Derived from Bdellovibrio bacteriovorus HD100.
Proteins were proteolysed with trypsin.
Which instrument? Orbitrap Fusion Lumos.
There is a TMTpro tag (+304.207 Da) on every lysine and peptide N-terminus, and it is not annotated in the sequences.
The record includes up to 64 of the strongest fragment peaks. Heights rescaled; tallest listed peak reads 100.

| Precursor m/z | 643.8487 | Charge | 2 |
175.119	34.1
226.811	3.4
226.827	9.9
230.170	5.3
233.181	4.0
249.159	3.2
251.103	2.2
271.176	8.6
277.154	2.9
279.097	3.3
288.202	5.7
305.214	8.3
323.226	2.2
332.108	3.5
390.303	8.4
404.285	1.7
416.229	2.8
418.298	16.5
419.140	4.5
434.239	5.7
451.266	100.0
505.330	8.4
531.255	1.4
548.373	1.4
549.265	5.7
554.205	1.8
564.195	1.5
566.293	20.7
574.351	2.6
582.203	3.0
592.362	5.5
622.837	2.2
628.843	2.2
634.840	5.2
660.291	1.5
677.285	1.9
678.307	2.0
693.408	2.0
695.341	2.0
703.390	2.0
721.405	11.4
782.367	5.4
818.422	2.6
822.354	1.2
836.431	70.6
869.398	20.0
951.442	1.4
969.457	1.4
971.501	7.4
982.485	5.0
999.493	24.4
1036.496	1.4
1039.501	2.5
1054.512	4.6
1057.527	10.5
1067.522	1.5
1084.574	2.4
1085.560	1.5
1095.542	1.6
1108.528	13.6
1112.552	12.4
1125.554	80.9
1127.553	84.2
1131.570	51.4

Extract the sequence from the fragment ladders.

The precursor is at m/z 643.8487, its charge is 2+, and its neutral mass is 1285.683 Da.

y series (read from the C-terminus; start 19.018, water plus a proton):
y1 175.119: +156.101 = R
y2 288.202: +113.083 = L/I
y3 451.266: +163.064 = Y
y4 566.293: +115.027 = D
y5 695.341: +129.048 = E
y6 782.367: +87.026 = S
y7 869.398: +87.031 = S
The gap from the last y ion to the whole peptide (MH+) is 417.29, which corresponds to L/I with the terminal +304.21

Reading the b ions from the N-terminus, with a proton (1.007) as the start:
b1 418.298: +417.291 = L/I with the terminal +304.21
b2 505.330: +87.032 = S
b3 592.362: +87.032 = S
b4 721.405: +129.043 = E
b5 836.431: +115.026 = D
b6 999.493: +163.062 = Y
Mass difference, last b ion to MH+ minus H2O: 269.19 = a gap consistent with L/I + R

This spectrum was matched to LSSEDYLR, which has a computed mass of 1285.684 Da. Caveat: nothing in these steps tells L from I.

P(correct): 0.99
Peak identities: 451.266 y3 | 836.431 b5 | 175.119 y1 | 999.493 b6 | 566.293 y4 | 869.398 y7 | 418.298 b1 | 721.405 b4 | 271.176 y2-NH3 | 390.303 a1 | 505.330 b2 | 305.214 intact tag | 971.501 a6 | 549.265 y4-NH3 | 288.202 y2 | 434.239 y3-NH3 | 592.362 b3 | 782.367 y6 | 634.840 prec-H2O++ | 419.140 int. SSED | 332.108 int. SED | 279.097 int. DY | 249.159 int. YL-CO | 277.154 int. YL | 818.422 b5-H2O | 574.351 b3-H2O | 251.103 int. DY-CO | 703.390 b4-H2O | 693.408 a4 | 695.341 y5 | 678.307 y5-NH3